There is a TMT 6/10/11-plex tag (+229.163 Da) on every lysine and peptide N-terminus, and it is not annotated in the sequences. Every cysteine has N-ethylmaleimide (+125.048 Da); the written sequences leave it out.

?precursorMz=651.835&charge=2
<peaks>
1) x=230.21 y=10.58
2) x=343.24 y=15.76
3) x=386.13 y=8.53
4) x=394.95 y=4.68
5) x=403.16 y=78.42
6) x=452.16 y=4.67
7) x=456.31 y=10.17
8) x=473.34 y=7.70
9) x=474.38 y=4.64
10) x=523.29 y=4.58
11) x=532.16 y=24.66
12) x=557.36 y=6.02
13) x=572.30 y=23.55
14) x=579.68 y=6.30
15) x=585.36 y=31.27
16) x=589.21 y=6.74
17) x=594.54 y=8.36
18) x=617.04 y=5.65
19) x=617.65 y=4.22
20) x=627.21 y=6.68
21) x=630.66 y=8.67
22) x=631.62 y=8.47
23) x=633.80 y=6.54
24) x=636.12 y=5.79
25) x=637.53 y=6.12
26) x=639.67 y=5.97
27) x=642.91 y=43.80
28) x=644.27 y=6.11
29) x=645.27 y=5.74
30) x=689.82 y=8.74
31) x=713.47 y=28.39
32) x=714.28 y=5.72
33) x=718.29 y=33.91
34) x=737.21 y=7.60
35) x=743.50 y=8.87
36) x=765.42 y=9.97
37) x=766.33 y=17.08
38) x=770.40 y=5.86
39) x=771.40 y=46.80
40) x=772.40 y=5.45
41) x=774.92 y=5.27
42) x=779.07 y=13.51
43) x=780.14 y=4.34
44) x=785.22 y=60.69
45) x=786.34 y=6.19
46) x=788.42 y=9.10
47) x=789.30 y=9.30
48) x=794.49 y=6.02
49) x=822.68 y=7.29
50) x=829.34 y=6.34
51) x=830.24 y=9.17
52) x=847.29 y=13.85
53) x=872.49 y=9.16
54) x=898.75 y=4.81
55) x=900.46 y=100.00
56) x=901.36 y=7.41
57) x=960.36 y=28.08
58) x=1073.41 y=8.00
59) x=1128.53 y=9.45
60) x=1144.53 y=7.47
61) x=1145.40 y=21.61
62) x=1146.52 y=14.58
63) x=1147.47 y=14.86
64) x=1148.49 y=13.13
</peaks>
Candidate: LLEGEECR
Est. probability: 99%
Molecular formula: C52[13C]4H92N13[15N]O19S
Explained intensity: 53%
Backbone bonds with an ion: 6 of 7
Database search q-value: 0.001
Measured neutral mass: 1301.655 Da
Ion assignments: y2 403.16 | y3 532.16 | y5 718.29 | y6 847.29 | y7 960.36 | b1 343.24 | b2 456.31 | b3 585.36 | b5 771.40 | b6 900.46 | b7 1128.53 | y2-NH3 386.13 | y4-NH3 644.27 | y6-H2O 829.34 | y6-NH3 830.24 | a3 557.36 | a6 872.49 | parent-H2O^2 642.91 | b5+i 772.40 | b6+i 901.36

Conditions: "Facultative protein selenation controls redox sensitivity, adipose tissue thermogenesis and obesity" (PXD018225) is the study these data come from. This sample is of Mus musculus origin. Enzyme: trypsin. MS2 spectra: CID, acquired on LTQ Orbitrap Velos. The fragment scans are low resolution (about ±0.5 m/z).